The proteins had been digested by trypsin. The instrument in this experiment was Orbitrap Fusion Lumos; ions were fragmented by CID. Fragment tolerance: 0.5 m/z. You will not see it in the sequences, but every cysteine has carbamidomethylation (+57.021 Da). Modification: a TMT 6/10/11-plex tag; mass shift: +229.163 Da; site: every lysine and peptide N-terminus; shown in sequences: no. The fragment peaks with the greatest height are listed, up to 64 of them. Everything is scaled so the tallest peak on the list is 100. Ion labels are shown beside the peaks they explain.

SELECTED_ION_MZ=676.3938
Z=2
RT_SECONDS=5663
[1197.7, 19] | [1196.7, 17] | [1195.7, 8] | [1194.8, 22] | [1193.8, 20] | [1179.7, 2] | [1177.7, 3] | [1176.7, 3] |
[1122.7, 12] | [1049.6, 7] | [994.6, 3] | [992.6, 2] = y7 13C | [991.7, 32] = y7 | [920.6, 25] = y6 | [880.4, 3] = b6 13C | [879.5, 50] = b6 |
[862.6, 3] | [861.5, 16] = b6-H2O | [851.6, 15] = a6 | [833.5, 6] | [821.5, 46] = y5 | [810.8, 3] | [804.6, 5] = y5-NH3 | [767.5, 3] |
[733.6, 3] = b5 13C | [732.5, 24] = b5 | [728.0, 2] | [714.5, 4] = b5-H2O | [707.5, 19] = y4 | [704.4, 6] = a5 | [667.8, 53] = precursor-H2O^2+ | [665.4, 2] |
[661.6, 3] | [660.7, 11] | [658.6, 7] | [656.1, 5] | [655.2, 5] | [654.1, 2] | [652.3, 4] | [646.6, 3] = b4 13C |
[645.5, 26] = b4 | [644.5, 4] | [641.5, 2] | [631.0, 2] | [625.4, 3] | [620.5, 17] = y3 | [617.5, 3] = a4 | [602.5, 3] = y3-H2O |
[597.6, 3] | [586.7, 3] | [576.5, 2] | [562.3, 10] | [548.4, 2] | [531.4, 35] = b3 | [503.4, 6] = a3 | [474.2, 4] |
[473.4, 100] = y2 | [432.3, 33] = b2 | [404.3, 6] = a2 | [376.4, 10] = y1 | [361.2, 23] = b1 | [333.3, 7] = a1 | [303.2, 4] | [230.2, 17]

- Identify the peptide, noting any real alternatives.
  1. MAVNSFPK, near certain

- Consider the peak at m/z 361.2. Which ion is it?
  Ion: b1. m/z: 361.2. Corresponds to the first residue (M), charge 1+.

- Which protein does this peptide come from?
  WW domain-containing adapter protein with coiled-coil (WAC, Q9BTA9), residues 176 to 183.

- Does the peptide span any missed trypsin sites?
  No.